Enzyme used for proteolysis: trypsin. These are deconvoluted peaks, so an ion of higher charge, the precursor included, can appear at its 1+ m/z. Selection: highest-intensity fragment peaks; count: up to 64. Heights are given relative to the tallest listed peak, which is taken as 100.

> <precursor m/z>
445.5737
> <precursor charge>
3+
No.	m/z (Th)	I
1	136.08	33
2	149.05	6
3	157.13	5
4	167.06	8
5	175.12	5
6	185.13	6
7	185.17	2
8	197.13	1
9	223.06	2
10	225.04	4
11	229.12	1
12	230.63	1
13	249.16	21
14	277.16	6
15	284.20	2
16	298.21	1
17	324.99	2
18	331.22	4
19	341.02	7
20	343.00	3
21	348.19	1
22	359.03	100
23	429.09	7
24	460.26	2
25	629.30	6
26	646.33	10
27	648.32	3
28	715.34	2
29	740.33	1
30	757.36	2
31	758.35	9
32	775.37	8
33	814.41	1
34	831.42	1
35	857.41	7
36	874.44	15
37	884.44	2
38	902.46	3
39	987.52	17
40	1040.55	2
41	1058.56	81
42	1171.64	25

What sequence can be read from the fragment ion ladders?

Precursor m/z 445.5737 at 3+ works out to 1333.699 Da neutral mass.

Take water plus a proton (19.018) as the start and read the y series from the C-terminus:
y1 175.12: +156.10 = R
y2 331.22: +156.10 = R
y3 460.26: +129.04 = E
y? 646.33: +186.07 = tentatively W, or A + D, or E + G, order unknown
y? 775.37: +129.04 = E
y? 874.44: +99.07 = V
y? 987.52: +113.08 = L/I
y? 1058.56: +71.04 = A
y? 1171.64: +113.08 = L/I
Between the last y ion and the whole peptide (MH+): 163.07 = Y

Starting from a proton (1.007), the b series reads from the N-terminus:
b2 277.16: +276.15 = tentatively L/I + Y, order unknown
b3 348.19: +71.03 = A

Sequence with mass gaps: YLALVE{186.07}ERR. L is written for L/I.

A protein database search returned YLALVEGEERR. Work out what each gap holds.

186.07 Da is GE, whose residues add up to 186.064.
The whole peptide comes to 1333.699 Da, against 1333.699 measured.

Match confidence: very strong
Peak assignments:
136.08,Imm-Y
157.13,internal LA-CO
175.12,y1
185.13,internal LA
229.12,internal VE
230.63,y3 2+
249.16,a2
277.16,b2
284.20,internal ALV
298.21,internal LAL
331.22,y2
348.19,b3
460.26,y3
629.30,y5-NH3
646.33,y5
757.36,y6-H2O
758.35,y6-NH3
775.37,y6
857.41,y7-NH3
874.44,y7
987.52,y8
1040.55,y9-H2O
1058.56,y9
1171.64,y10